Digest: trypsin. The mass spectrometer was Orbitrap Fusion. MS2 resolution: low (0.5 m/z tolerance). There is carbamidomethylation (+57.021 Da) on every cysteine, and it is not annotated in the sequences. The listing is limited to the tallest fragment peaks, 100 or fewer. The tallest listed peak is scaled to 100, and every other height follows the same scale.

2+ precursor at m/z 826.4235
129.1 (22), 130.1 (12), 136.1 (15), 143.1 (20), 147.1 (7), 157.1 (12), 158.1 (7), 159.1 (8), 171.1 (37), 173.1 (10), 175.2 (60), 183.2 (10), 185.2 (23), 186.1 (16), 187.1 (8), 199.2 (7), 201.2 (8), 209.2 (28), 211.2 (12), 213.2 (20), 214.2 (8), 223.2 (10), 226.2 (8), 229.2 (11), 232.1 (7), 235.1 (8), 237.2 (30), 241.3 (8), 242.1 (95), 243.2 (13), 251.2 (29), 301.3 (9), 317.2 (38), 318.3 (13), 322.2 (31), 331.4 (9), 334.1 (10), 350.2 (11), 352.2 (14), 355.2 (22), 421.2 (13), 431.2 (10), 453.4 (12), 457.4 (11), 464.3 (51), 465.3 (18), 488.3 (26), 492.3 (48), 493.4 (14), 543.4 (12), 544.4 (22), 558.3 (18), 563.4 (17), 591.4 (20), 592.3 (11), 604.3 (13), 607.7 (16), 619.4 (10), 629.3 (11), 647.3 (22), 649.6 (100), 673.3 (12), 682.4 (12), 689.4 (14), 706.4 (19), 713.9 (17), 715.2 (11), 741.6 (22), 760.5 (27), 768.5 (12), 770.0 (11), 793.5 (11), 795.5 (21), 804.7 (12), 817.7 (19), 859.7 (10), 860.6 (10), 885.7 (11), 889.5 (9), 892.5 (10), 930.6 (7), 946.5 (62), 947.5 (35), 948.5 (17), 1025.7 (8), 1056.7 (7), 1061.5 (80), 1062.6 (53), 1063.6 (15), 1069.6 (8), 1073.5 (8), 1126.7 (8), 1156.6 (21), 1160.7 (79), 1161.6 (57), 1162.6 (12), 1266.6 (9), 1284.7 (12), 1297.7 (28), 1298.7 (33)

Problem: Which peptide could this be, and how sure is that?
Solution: AVALHVDGELSGADAAR (confidence 99%)

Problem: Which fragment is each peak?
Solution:
175.2,y1 +R
317.2,y3 +AA
647.3,y7
760.5,y8 +L
889.5,y9 +E
946.5,y10 +G
1061.5,y11 +D
1160.7,y12 +V
1297.7,y13 +H
649.6,y13^2
741.6,y15^2 +AL
171.1,b2 +AV
242.1,b3 +A
355.2,b4 +L
492.3,b5 +H
591.4,b6 +V
706.4,b7 +D
892.5,b9 +GE
157.1,y1-18
229.2,y2-17
629.3,y7-18
143.1,a2
464.3,a5
563.4,a6
817.7,parent-18^2
493.4,b5 13C
947.5,y10 13C
1062.6,y11 13C
1161.6,y12 13C